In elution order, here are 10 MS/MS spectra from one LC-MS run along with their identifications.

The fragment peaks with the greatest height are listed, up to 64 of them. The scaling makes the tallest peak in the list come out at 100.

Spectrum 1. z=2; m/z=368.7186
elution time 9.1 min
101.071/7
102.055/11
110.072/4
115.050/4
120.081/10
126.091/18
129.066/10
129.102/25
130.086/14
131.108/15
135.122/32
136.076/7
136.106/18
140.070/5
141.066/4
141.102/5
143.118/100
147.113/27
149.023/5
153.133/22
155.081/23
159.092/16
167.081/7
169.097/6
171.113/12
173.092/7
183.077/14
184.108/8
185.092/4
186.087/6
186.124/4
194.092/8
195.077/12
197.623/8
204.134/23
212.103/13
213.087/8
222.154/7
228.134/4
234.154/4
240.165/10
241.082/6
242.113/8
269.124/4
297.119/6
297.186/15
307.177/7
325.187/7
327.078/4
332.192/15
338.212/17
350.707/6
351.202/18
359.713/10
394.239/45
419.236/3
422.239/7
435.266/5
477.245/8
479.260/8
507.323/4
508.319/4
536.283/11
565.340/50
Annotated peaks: y1 = 153.13 | y2 = 240.17 | y3 = 297.19 | y4 = 394.24 | y4(2+) = 197.62 | y5 = 507.32 | y1-18 = 135.12 | y1-17 = 136.11 | y2-18 = 222.15 | b2-18 = 212.10 | b2-17 = 213.09 | b3-18 = 325.19 | b4-18 = 422.24 | b5-18 = 479.26 | a1 = 101.07 | precursor-18(2+) = 359.71 | internal-PGS = 242.11
Candidates, best first:
#1 QTLPGSK(+6) [high]
Calculated mass: 735.4222 Da

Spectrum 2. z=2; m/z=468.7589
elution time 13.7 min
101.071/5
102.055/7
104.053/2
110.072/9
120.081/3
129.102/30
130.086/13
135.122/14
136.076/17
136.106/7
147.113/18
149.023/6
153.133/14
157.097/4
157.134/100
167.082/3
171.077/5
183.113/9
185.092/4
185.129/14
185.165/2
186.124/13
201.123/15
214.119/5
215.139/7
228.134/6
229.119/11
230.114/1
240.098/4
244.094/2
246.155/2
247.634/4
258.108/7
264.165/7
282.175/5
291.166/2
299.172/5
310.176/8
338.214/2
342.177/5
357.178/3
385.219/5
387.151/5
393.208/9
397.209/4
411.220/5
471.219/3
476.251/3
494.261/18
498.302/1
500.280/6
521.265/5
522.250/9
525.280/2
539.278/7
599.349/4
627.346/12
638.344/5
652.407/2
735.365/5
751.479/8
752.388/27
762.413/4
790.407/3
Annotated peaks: y1 = 153.13 | y2 = 282.18 | y3 = 411.22 | y4 = 539.28 | y5 = 638.34 | y6 = 752.39 | b2 = 185.13 | b3 = 299.17 | y1-18 = 135.12 | y1-17 = 136.11 | y2-18 = 264.17 | y3-18 = 393.21 | y4-18 = 521.27 | y4-17 = 522.25 | y6-17 = 735.37 | a2 = 157.13 | internal-NV-28 = 186.12 | internal-NV = 214.12 | internal-IN = 228.13 | internal-QE-28 = 230.11 | internal-QE-18 = 240.10 | internal-QE = 258.11 | internal-NVQ = 342.18 | internal-VQE = 357.18 | internal-QEE = 387.15 | internal-NVQE = 471.22 | imm. Q = 101.07 | imm. E = 102.06
Candidates, best first:
#1 AINVQEEK(+6) [high]
Calculated mass: 935.5019 Da

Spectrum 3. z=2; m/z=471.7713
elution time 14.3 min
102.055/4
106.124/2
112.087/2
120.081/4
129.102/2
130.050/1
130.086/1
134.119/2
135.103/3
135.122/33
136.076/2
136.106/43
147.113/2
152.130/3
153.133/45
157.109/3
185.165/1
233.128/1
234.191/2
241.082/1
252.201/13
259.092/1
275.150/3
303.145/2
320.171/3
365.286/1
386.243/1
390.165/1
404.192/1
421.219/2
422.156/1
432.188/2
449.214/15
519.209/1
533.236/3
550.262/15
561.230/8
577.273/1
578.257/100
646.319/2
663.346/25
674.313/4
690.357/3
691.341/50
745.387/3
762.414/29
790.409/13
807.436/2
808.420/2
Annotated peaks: y1 = 153.13 | y2 = 252.20 | y3 = 365.29 | b4 = 449.21 | b5 = 578.26 | b6 = 691.34 | b7 = 790.41 | y1-18 = 135.12 | y1-17 = 136.11 | y2-18 = 234.19 | a4 = 421.22 | a5 = 550.26 | a6 = 663.35 | a7 = 762.41 | imm. E = 102.06
Candidates, best first:
#1 DHVPELVK(+6) [fairly high]
Calculated mass: 941.5278 Da

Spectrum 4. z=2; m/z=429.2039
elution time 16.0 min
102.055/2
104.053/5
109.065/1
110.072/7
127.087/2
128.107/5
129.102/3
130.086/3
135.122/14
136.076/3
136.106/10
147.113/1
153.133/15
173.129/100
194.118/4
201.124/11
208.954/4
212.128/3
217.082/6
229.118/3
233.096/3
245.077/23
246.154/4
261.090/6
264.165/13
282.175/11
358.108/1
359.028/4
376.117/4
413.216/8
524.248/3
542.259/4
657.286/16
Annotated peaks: y1 = 153.13 | y2 = 282.18 | y3 = 413.22 | y4 = 542.26 | y5 = 657.29 | b2 = 201.12 | y1-18 = 135.12 | y1-17 = 136.11 | y2-18 = 264.17 | y4-18 = 524.25 | a2 = 173.13 | internal-DE-28 = 217.08 | internal-LD = 229.12 | internal-EM-28 = 233.10 | internal-DE = 245.08 | internal-EM = 261.09 | internal-DEM-18 = 358.11 | internal-DEM = 376.12 | imm. E = 102.06 | imm. M = 104.05
Candidates, best first:
#1 SLDEMEK(+6) [high]
Calculated mass: 856.3944 Da

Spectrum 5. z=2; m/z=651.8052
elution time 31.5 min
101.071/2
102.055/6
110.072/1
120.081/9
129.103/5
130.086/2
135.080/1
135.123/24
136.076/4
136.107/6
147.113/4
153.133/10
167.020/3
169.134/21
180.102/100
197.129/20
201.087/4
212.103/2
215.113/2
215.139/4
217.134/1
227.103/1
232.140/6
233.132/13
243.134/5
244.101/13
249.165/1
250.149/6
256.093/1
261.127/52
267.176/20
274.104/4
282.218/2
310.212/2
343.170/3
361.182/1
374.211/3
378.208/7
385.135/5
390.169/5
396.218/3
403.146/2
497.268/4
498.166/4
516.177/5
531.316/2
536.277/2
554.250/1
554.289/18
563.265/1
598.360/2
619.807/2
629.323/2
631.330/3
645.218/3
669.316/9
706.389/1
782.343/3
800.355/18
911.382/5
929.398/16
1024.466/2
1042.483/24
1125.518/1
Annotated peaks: y1 = 153.13 | y2 = 267.18 | y3 = 396.22 | y4 = 497.27 | y5 = 554.29 | y6 = 669.32 | y7 = 800.36 | y8 = 929.40 | y9 = 1042.48 | b2 = 261.13 | b3 = 374.21 | y1-18 = 135.12 | y1-17 = 136.11 | y2-18 = 249.17 | y2-17 = 250.15 | y3-18 = 378.21 | y5-18 = 536.28 | y7-18 = 782.34 | y8-18 = 911.38 | y9-18 = 1024.47 | y10-64 = 1125.52 | b2-64 = 197.13 | b3-64 = 310.21 | a2 = 233.13 | precursor-64(2+) = 619.81 | internal-IE-28 = 215.14 | internal-IE = 243.13 | internal-DGT-18 = 256.09 | internal-DGT = 274.10 | internal-M(ox)IE = 390.17 | internal-DGTE = 403.15 | imm. E = 102.06
Candidates, best first:
#1 LM(ox)IEMDGTENK(+6) [high]
Calculated mass: 1301.5939 Da

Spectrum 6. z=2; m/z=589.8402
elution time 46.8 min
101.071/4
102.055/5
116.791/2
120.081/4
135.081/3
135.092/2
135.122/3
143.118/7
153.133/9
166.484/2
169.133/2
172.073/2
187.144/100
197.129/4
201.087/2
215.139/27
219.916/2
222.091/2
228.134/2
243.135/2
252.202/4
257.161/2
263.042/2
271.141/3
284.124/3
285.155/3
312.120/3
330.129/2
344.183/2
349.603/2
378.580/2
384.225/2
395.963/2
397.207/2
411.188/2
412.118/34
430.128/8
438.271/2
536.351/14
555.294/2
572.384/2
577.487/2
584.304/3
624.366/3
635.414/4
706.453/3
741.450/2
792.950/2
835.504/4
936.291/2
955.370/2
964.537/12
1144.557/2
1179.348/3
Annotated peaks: y1 = 153.13 | y2 = 252.20 | y5 = 536.35 | y6 = 635.41 | y7 = 706.45 | y8 = 835.50 | y9 = 964.54 | b2 = 215.14 | b3 = 344.18 | y1-18 = 135.12 | b2-18 = 197.13 | a2 = 187.14 | internal-GN = 172.07 | internal-EA = 201.09 | internal-NI = 228.13 | internal-LE = 243.14 | internal-VGN = 271.14 | internal-GNI = 285.16 | internal-EEA-18 = 312.12 | internal-EEA = 330.13 | internal-VGNI = 384.23 | imm. E = 102.06
Candidates, best first:
#1 TLEEAVGNIVK(+6) [high]
Calculated mass: 1177.6650 Da

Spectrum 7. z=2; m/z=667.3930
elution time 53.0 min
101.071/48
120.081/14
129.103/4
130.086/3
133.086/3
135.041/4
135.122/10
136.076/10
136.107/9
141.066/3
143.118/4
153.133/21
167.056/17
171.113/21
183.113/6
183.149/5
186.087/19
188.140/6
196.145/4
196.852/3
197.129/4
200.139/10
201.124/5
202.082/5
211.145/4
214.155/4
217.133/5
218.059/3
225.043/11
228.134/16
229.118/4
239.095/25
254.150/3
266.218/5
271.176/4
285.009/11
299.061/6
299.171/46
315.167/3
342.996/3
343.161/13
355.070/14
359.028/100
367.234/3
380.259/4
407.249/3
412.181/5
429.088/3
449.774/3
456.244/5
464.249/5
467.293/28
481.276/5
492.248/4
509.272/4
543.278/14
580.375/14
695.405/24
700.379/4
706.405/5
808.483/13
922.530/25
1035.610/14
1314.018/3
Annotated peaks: y1 = 153.13 | y2 = 266.22 | y3 = 380.26 | y4 = 467.29 | y5 = 580.38 | y6 = 695.41 | y7 = 808.48 | y8 = 922.53 | y9 = 1035.61 | b2 = 171.11 | b3 = 299.17 | y1-18 = 135.12 | y1-17 = 136.11 | b5-17 = 509.27 | a2 = 143.12 | a3 = 271.18 | internal-ISN = 315.17 | internal-NID = 343.16 | internal-LNID = 456.24 | imm. Q = 101.07
Candidates, best first:
#1 LGQLNIDISNIK(+6) [high]
Calculated mass: 1332.7708 Da

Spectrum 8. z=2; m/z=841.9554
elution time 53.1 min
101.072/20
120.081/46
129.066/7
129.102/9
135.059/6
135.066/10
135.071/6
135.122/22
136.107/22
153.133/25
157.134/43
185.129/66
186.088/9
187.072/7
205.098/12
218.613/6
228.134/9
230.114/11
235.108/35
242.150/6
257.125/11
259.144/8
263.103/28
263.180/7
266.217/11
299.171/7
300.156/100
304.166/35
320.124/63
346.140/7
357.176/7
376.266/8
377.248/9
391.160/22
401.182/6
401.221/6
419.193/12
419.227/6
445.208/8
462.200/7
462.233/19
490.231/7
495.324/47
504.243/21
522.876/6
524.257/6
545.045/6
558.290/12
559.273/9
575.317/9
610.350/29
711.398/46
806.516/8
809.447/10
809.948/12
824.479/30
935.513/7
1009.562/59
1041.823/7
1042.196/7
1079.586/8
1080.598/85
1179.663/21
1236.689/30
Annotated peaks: y1 = 153.13 | y2 = 266.22 | y4 = 495.32 | y5 = 610.35 | y6 = 711.40 | y7 = 824.48 | y9 = 1009.56 | y10 = 1080.60 | y11 = 1179.66 | y12 = 1236.69 | b2 = 185.13 | b3 = 300.16 | b5 = 504.24 | y1-18 = 135.12 | y1-17 = 136.11 | y3-18 = 376.27 | y3-17 = 377.25 | y8-17 = 935.51 | a2 = 157.13 | internal-AG = 129.07 | internal-GQ = 186.09 | internal-AD = 187.07 | internal-FG = 205.10 | internal-GVA = 228.13 | internal-TQ = 230.11 | internal-DF-28 = 235.11 | internal-QL = 242.15 | internal-AGQ = 257.13 | internal-DF = 263.10 | internal-GQL = 299.17 | internal-FGV = 304.17 | internal-DFG = 320.12 | internal-ADFG = 391.16 | internal-DFGV = 419.19 | imm. Q = 101.07 | imm. F = 120.08
Candidates, best first:
#1 LADFGVAGQLTDTQIK(+6) [high]
Calculated mass: 1681.8982 Da

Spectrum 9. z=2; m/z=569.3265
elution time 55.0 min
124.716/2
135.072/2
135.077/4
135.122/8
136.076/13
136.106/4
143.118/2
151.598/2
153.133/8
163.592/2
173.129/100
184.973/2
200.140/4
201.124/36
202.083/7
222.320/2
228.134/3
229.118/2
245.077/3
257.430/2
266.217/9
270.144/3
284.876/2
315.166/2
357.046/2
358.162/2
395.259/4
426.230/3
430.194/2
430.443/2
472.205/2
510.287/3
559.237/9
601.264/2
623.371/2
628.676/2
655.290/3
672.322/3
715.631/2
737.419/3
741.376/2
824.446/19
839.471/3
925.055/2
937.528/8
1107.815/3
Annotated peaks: y1 = 153.13 | y2 = 266.22 | y3 = 395.26 | y4 = 510.29 | y5 = 623.37 | y6 = 737.42 | y7 = 824.45 | y8 = 937.53 | b2 = 201.12 | y1-18 = 135.12 | y1-17 = 136.11 | a2 = 173.13 | internal-NL-28 = 200.14 | internal-SN = 202.08 | internal-NL = 228.13 | internal-LD = 229.12 | internal-DE = 245.08 | internal-LSN = 315.17 | internal-LDE = 358.16 | internal-SNLD = 430.19 | internal-NLDE = 472.21
Candidates, best first:
#1 SLLSNLDEIK(+6) [high]
Calculated mass: 1136.6384 Da

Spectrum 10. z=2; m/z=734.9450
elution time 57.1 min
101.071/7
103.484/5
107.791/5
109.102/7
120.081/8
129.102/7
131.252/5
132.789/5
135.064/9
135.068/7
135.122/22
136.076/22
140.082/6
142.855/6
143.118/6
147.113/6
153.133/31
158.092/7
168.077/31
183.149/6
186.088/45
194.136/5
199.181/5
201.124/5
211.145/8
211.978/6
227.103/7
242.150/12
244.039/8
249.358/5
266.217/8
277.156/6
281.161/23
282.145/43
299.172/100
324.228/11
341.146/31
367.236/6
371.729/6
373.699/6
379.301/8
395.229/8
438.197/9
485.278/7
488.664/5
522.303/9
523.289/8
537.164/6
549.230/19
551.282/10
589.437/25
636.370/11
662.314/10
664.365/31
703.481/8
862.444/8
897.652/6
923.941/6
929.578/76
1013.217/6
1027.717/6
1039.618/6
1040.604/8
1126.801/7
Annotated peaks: y1 = 153.13 | y2 = 266.22 | y3 = 379.30 | y5 = 589.44 | y6 = 703.48 | y8 = 929.58 | b2 = 186.09 | b3 = 299.17 | y1-18 = 135.12 | y9-18 = 1039.62 | y9-17 = 1040.60 | b2-18 = 168.08 | b3-18 = 281.16 | b3-17 = 282.15 | b4-17 = 395.23 | b5-18 = 522.30 | b5-17 = 523.29 | b8-18 = 862.44 | a1 = 101.07 | a2 = 158.09 | internal-PL-28 = 183.15 | internal-PL = 211.15 | internal-PE = 227.10 | internal-LQ = 242.15 | internal-PLL = 324.23 | internal-PEN = 341.15 | internal-PENP = 438.20 | internal-PENPL = 551.28 | internal-PENPLL = 664.37
Candidates, best first:
#1 QGLLQPENPLLLK(+6) [high]
Calculated mass: 1467.8756 Da

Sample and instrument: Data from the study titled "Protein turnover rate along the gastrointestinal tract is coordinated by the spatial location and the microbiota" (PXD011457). The sample was sourced from Mus musculus. Protease: trypsin. The fragments were produced by HCD.